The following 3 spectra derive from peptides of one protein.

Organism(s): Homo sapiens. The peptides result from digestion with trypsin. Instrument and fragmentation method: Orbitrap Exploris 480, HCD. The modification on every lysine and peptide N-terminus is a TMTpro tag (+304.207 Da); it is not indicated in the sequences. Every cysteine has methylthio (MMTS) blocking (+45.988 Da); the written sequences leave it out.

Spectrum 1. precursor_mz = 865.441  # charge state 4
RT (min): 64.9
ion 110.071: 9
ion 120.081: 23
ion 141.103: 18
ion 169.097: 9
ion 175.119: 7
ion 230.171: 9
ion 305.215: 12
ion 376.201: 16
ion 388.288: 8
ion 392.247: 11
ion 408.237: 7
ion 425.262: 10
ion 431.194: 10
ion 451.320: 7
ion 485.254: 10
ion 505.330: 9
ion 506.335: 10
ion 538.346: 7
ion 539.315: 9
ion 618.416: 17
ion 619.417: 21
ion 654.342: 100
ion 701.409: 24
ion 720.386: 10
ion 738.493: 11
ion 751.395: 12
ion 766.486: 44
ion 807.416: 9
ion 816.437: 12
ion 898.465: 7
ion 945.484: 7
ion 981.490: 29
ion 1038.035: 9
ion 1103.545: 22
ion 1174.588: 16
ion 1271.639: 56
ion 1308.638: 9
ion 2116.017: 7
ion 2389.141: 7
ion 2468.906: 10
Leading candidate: SFDPFADASKGDDLLPAGTEDYIHIR
Confidence: near certain
Peak annotations:
ion 110.071: 9 [imm(H)]
ion 120.081: 23 [imm(F)]
ion 141.103: 18 [int. PA-CO]
ion 169.097: 9 [int. PA]
ion 175.119: 7 [y1]
ion 230.171: 9 [unknown]
ion 305.215: 12 [whole tag]
ion 376.201: 16 [unknown]
ion 388.288: 8 [unknown]
ion 392.247: 11 [b1]
ion 408.237: 7 [y3-NH3]
ion 425.262: 10 [y3]
ion 431.194: 10 [int. DPFA]
ion 451.320: 7 [unknown]
ion 485.254: 10 [unknown]
ion 505.330: 9 [unknown]
ion 506.335: 10 [unknown]
ion 538.346: 7 [y4]
ion 539.315: 9 [b2]
ion 618.416: 17 [unknown]
ion 619.417: 21 [unknown]
ion 654.342: 100 [b3]
ion 701.409: 24 [y5]
ion 720.386: 10 [int. KGDD]
ion 738.493: 11 [unknown]
ion 751.395: 12 [b4]
ion 766.486: 44 [unknown]
ion 807.416: 9 [unknown]
ion 816.437: 12 [y6]
ion 898.465: 7 [b5]
ion 945.484: 7 [y7]
ion 981.490: 29 [b13^2+]
ion 1038.035: 9 [b14^2+]
ion 1103.545: 22 [y9]
ion 1174.588: 16 [y10]
ion 1271.639: 56 [y11]
ion 1308.638: 9 [unknown]
ion 2116.017: 7 [unknown]
ion 2389.141: 7 [unknown]
ion 2468.906: 10 [unknown]

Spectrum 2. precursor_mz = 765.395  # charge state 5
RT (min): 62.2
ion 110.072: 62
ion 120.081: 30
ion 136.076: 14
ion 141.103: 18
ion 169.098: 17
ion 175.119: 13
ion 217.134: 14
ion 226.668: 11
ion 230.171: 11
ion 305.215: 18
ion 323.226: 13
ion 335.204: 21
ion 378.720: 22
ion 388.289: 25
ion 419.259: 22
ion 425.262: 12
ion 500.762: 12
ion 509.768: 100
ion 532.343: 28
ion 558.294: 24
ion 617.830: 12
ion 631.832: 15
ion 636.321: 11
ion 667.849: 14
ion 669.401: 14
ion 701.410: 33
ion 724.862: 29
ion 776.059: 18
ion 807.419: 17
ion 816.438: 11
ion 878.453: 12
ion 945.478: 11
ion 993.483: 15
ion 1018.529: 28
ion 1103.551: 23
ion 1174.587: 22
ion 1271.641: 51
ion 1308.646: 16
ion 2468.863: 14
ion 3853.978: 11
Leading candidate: NLHSFDPFADASKGDDLLPAGTEDYIHIR
Confidence: near certain
Peak annotations:
ion 110.072: 62 [imm(H)]
ion 120.081: 30 [imm(F)]
ion 136.076: 14 [imm(Y)]
ion 141.103: 18 [int. PA-CO]
ion 169.098: 17 [int. PA]
ion 175.119: 13 [y1]
ion 217.134: 14 [unknown]
ion 226.668: 11 [unknown]
ion 230.171: 11 [unknown]
ion 305.215: 18 [whole tag]
ion 323.226: 13 [unknown]
ion 335.204: 21 [b3^2+]
ion 378.720: 22 [b4^2+]
ion 388.289: 25 [unknown]
ion 419.259: 22 [b1]
ion 425.262: 12 [y3]
ion 500.762: 12 [b6-H2O^2+]
ion 509.768: 100 [b6^2+]
ion 532.343: 28 [b2]
ion 558.294: 24 [b7^2+]
ion 617.830: 12 [unknown]
ion 631.832: 15 [b8^2+]
ion 636.321: 11 [y11^2+]
ion 667.849: 14 [unknown]
ion 669.401: 14 [b3]
ion 701.410: 33 [y5]
ion 724.862: 29 [b10^2+]
ion 776.059: 18 [b16^3+]
ion 807.419: 17 [unknown]
ion 816.438: 11 [y6]
ion 878.453: 12 [unknown]
ion 945.478: 11 [y7]
ion 993.483: 15 [unknown]
ion 1018.529: 28 [b6]
ion 1103.551: 23 [y9]
ion 1174.587: 22 [y10]
ion 1271.641: 51 [y11]
ion 1308.646: 16 [unknown]
ion 2468.863: 14 [unknown]
ion 3853.978: 11 [unknown]

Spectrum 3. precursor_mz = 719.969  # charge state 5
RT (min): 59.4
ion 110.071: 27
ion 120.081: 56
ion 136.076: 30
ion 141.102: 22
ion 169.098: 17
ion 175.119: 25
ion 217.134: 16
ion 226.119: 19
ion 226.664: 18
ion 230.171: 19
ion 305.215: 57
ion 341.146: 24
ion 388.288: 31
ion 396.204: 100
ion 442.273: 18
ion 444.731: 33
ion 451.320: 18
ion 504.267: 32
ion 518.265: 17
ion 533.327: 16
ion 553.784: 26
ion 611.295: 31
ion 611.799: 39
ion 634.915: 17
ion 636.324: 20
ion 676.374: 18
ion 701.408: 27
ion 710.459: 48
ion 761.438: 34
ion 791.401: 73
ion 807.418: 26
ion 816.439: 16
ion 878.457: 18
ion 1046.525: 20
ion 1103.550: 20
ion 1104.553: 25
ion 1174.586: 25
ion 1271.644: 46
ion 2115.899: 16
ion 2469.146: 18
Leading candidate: HSFDPFADASKGDDLLPAGTEDYIHIR
Confidence: near certain
Peak annotations:
ion 110.071: 27 [imm(H)]
ion 120.081: 56 [imm(F)]
ion 136.076: 30 [imm(Y)]
ion 141.102: 22 [int. PA-CO]
ion 169.098: 17 [int. PA]
ion 175.119: 25 [y1]
ion 217.134: 16 [unknown]
ion 226.119: 19 [int. PAG]
ion 226.664: 18 [unknown]
ion 230.171: 19 [unknown]
ion 305.215: 57 [whole tag]
ion 341.146: 24 [unknown]
ion 388.288: 31 [unknown]
ion 396.204: 100 [b4^2+]
ion 442.273: 18 [b1]
ion 444.731: 33 [b5^2+]
ion 451.320: 18 [unknown]
ion 504.267: 32 [unknown]
ion 518.265: 17 [b6^2+]
ion 533.327: 16 [unknown]
ion 553.784: 26 [b7^2+]
ion 611.295: 31 [b8^2+]
ion 611.799: 39 [b8^2+ isotope]
ion 634.915: 17 [unknown]
ion 636.324: 20 [y11^2+]
ion 676.374: 18 [b3]
ion 701.408: 27 [y5]
ion 710.459: 48 [unknown]
ion 761.438: 34 [unknown]
ion 791.401: 73 [b4]
ion 807.418: 26 [unknown]
ion 816.439: 16 [y6]
ion 878.457: 18 [unknown]
ion 1046.525: 20 [y8]
ion 1103.550: 20 [y9]
ion 1104.553: 25 [y9 isotope]
ion 1174.586: 25 [y10]
ion 1271.644: 46 [y11]
ion 2115.899: 16 [unknown]
ion 2469.146: 18 [unknown]

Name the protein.
Eukaryotic translation initiation factor 1 (EIF1, P41567).

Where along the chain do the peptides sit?
NLHSFDPFADASKGDDLLPAGTEDYIHIR (6-34), HSFDPFADASKGDDLLPAGTEDYIHIR (8-34), SFDPFADASKGDDLLPAGTEDYIHIR (9-34).

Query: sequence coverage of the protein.
29 of 113 residues; coverage 26%.